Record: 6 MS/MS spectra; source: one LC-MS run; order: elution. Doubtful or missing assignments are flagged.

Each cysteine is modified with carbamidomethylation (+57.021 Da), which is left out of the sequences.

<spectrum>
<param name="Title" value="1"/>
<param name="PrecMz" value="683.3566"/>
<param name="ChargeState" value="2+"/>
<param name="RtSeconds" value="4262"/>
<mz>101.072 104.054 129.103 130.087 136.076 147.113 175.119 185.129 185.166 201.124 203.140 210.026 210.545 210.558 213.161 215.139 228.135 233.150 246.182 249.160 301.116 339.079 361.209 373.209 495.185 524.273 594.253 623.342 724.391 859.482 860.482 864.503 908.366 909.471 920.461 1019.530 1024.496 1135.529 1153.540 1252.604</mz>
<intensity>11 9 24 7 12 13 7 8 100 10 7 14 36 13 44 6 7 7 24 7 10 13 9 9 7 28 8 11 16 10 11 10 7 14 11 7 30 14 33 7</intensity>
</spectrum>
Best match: IVEN(+0.98)GQTVYDVK - 0.90
Peak assignments: 185.17 = a2 | 213.16 = b2 | 1153.54 = y10 | 1024.50 = y9 | 524.27 = y4 | 129.10 = y1-18 | 246.18 = y2 | 724.39 = y6 | 1135.53 = y10-18 | 909.47 = y8 | 147.11 = y1 | 136.08 = immonium Y | 623.34 = y5 | 101.07 = immonium Q | 201.12 = int. TV | 301.12 = int. N(+0.98)GQ | 361.21 = y3 | 1252.60 = y11 | 130.09 = y1-17

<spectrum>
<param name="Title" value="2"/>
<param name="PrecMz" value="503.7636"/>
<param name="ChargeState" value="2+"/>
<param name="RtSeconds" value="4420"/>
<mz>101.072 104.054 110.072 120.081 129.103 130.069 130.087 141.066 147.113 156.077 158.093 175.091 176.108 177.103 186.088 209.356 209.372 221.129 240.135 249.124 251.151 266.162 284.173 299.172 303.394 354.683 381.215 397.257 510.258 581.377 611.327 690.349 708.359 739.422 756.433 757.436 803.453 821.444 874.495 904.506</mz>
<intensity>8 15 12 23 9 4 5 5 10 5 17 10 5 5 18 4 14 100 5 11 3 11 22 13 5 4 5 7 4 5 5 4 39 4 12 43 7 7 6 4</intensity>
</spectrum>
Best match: NALPTESFK - 0.99
Peak assignments: 708.36 = y6 | 120.08 = immonium F | 186.09 = b2 | 158.09 = a2 | 299.17 = b3 | 147.11 = y1 | 129.10 = y1-18 | 821.44 = y7 | 130.09 = y1-17 | 381.22 = y3 | 354.68 = y6(2+) | 690.35 = y6-18 | 510.26 = y4

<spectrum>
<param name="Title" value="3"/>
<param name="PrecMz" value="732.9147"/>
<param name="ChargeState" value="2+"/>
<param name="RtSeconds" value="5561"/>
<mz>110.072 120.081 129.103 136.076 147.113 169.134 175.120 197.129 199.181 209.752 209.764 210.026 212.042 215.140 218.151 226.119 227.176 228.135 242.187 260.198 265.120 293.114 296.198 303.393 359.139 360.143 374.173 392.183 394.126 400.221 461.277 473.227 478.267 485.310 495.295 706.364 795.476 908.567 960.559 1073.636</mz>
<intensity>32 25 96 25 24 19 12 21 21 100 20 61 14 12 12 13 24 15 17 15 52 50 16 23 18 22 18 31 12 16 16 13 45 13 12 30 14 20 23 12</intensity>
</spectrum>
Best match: EYVLKENKPVVF - 0.60
Peak assignments: 265.12 = a2 | 293.11 = b2 | 392.18 = b3 | 120.08 = immonium F | 136.08 = immonium Y | 960.56 = y8 | 374.17 = b3-18 | 461.28 = y4 | 296.20 = int. PVV | 1073.64 = y9

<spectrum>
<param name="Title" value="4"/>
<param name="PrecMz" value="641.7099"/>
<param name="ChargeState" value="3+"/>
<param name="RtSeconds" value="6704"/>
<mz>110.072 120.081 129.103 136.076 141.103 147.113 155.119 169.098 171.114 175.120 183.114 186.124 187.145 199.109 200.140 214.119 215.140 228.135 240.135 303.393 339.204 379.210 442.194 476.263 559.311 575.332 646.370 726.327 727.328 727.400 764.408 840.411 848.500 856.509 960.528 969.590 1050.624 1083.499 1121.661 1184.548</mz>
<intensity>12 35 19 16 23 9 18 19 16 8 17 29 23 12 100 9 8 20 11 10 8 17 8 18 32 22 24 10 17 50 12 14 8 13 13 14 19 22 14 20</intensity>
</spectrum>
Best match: NIPAAVHVAPLLPAPDISK - 0.90
Peak assignments: 200.14 = a2 | 727.40 = y7 | 559.31 = y5 | 575.33 = int. PAAVHV | 228.14 = b2 | 1050.62 = y10 | 129.10 = y1-18 | 476.26 = int. PAAVH | 379.21 = int. AAVH | 1121.66 = y11 | 110.07 = immonium H | 240.14 = int. PAA | 147.11 = y1 | 339.20 = int. PAAV | 848.50 = y17(2+)

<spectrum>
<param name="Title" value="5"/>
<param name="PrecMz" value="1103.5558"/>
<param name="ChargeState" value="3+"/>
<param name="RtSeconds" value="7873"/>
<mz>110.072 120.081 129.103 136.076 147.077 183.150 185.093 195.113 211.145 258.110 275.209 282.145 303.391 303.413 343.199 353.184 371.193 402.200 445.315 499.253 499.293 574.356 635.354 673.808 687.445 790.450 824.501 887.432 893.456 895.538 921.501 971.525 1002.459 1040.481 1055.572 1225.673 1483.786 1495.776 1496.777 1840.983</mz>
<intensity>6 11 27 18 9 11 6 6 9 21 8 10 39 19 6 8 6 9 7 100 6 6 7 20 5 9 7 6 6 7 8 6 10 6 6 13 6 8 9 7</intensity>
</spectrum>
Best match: AADLKECVDYVTTPLFQ(+0.98)EGLCAHLEGLKK picked at isotope +2 - 0.85
Peak assignments: 129.10 = y1-18 | 258.11 = b3 | 136.08 = immonium Y | 1225.67 = y11 | 120.08 = immonium F | 1002.46 = b9 | 353.18 = b4-18 | 275.21 = y2 | 895.54 = y8 | 824.50 = y7 | 445.32 = y4 | 1840.98 = y16 | 371.19 = b4 | 110.07 = immonium H | 887.43 = b8 | 574.36 = y5 | 499.29 = b5 | 1055.57 = y9 | 343.20 = a4 | 971.53 = y17(2+) | 687.45 = y6

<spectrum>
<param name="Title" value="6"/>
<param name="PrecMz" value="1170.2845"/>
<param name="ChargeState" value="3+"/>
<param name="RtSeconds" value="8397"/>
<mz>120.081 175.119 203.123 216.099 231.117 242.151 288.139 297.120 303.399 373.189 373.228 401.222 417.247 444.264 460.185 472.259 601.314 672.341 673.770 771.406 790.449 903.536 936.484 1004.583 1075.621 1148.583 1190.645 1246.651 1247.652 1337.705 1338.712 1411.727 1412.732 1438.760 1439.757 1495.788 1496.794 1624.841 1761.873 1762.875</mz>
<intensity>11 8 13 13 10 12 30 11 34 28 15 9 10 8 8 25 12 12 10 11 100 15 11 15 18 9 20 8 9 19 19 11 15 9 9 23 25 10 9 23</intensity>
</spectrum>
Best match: AGFLNEGRIGIAAQM(+15.99)VGLAQGTFDATIPYLLER - 0.90
Peak assignments: 790.45 = y6 | 1496.79 = y13+i | 1495.79 = y13 | 1190.65 = y10 | 1338.71 = y11+i | 1337.71 = y11 | 1075.62 = y9 | 1004.58 = y8 | 903.54 = y7 | 242.15 = int. GIA | 120.08 = immonium F | 417.25 = y3 | 1247.65 = y23(2+) | 1439.76 = y12+i | 1438.76 = y12 | 175.12 = y1

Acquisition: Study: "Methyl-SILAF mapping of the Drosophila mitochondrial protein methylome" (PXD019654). Origin (species): Drosophila melanogaster. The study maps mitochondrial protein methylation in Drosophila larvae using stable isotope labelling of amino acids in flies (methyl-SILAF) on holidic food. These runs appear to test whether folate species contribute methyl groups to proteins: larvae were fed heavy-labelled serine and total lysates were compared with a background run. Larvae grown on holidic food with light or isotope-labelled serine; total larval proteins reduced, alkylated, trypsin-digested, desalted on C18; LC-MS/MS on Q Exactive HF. The proteins underwent trypsin digestion. Dissociation method: HCD.